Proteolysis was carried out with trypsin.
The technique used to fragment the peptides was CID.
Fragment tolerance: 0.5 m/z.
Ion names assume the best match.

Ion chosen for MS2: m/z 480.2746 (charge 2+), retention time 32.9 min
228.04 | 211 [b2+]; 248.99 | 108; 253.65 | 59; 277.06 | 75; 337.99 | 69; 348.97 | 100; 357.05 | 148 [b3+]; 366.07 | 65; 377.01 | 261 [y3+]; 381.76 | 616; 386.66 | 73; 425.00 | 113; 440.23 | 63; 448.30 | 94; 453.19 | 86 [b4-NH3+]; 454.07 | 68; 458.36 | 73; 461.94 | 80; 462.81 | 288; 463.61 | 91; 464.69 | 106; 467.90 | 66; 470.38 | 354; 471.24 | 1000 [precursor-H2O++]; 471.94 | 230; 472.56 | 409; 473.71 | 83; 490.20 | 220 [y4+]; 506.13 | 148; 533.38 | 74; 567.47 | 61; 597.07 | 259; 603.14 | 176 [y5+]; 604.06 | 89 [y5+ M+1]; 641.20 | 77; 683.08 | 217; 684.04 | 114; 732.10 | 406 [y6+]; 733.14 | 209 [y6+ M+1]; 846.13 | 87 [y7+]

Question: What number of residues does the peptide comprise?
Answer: It contains 8 residues.

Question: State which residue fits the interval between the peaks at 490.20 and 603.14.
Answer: The gap equals 112.94 and corresponds to leucine or isoleucine (L/I), which has a residue mass of 113.08.

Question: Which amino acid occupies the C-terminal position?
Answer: Lysine [K].

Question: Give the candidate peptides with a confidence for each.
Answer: LNELLTEK, firm, 99%